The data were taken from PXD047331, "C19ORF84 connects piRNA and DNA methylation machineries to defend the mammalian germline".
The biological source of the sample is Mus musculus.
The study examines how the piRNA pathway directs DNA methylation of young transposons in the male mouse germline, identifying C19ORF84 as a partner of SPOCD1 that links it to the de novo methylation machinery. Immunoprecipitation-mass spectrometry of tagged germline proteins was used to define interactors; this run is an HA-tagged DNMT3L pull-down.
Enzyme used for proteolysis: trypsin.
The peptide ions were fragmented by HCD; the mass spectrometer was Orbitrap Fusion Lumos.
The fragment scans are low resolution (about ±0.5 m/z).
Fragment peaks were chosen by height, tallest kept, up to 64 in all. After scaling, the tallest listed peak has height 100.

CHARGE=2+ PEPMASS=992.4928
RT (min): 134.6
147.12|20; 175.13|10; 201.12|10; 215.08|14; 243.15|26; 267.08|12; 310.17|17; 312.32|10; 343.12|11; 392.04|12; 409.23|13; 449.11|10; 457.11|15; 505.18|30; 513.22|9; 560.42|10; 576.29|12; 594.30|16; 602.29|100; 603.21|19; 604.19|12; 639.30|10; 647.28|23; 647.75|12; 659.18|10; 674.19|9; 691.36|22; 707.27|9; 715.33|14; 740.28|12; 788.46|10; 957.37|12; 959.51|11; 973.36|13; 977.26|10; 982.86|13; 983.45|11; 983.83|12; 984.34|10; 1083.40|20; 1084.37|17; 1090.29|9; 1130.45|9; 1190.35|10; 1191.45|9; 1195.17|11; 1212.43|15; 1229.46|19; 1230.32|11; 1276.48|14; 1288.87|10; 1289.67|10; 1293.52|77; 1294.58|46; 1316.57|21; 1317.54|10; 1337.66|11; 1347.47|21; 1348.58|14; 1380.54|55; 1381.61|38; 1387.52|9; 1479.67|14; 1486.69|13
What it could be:
  LEFDVSPLNM(ox)DIGQVYK, almost certain
Modified residues: oxidation on M10
Share of listed intensity explained: 45%
Bond coverage: 11 of 16
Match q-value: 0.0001
Protein: L-aminoadipate-semialdehyde dehydrogenase-phosphopantetheinyl transferase (Aasdhppt, Q9CQF6)
Observed mass: 1982.971 Da
Order not fixed by the main ion series: L1-E2, F3-D4, N9-D11, G13-Q14
Peak annotations:
147.12: y1
310.17: y2
409.23: y3
594.30: y5
707.27: y6
1083.40: y9
1293.52: y11
647.28: y11^2+
1380.54: y12
1479.67: y13
740.28: y13^2+
243.15: b2
505.18: b4
691.36: b6
788.46: b7
215.08: a2
576.29: a5 or y5-H2O
983.45: p-H2O^2+
1084.37: y9 13C
1294.58: y11 13C
1381.61: y12 13C